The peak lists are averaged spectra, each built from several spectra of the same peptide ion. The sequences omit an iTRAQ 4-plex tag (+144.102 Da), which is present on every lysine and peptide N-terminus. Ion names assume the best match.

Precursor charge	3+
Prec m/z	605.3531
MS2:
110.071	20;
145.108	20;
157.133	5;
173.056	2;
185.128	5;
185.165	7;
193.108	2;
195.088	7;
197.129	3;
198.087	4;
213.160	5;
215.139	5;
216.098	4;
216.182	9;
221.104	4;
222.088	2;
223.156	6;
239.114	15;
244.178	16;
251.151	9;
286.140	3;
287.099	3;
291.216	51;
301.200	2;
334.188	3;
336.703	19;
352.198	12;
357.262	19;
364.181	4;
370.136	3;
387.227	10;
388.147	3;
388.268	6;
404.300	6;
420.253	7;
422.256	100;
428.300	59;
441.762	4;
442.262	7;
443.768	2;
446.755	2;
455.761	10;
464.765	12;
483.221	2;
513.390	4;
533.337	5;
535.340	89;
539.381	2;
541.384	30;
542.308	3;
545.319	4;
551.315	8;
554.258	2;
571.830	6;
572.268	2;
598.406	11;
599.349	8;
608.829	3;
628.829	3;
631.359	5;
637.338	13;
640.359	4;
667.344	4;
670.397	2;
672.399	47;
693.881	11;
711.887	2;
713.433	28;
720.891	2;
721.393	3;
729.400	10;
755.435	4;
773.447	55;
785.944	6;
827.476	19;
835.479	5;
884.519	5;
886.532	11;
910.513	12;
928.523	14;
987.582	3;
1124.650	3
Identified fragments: 291.216 (y1), 422.256 (y2), 535.340 (y3), 672.399 (y4), 336.703 (y4++), 773.447 (y5), 387.227 (y5++), 886.532 (y6), 443.768 (y6++), 987.582 (y7), 551.315 (y8++), 608.829 (y9++), 637.338 (y10++), 693.881 (y11++), 729.400 (y12++), 785.944 (y13++), 244.178 (b1), 357.262 (b2), 428.300 (b3), 541.384 (b4), 598.406 (b5), 713.433 (b6), 827.476 (b7), 928.523 (b8), 640.359 (b11++), 755.435 (y5-H2O), 542.308 (y8-H2O++), 628.829 (y10-NH3++), 720.891 (y12-NH3++), 910.513 (b8-H2O), 1124.650 (b10-H2O), 631.359 (b11-H2O++), 216.182 (a1), 513.390 (a4), 599.349 (p-H2O+++), 157.133 (int IA-CO), 173.056 (int GD), 185.128 (int IA), 197.129 (int TI-H2O), 198.087 (int NT-H2O), 215.139 (int TI), 216.098 (int NT), 221.104 (int TH-H2O), 223.156 (int HL-CO), 239.114 (int TH), 251.151 (int HL), 286.140 (int IGD), 287.099 (int GDN), 334.188 (int ITH-H2O), 352.198 (int ITH), 388.147 (int GDNT), 110.071 (imm H), 145.108 (intact tag), 721.393 (y12-NH3++ isotope)
Call: VIAIGDNTITHLMK (99%)
Mods: only the fixed ones
Formula: C75[13C]6H140N20[15N]2O22S
Theoretical neutral mass: 1813.0375 Da
Explained intensity: 87%

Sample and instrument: Organism: Plasmodium falciparum. Fragmentation method: HCD.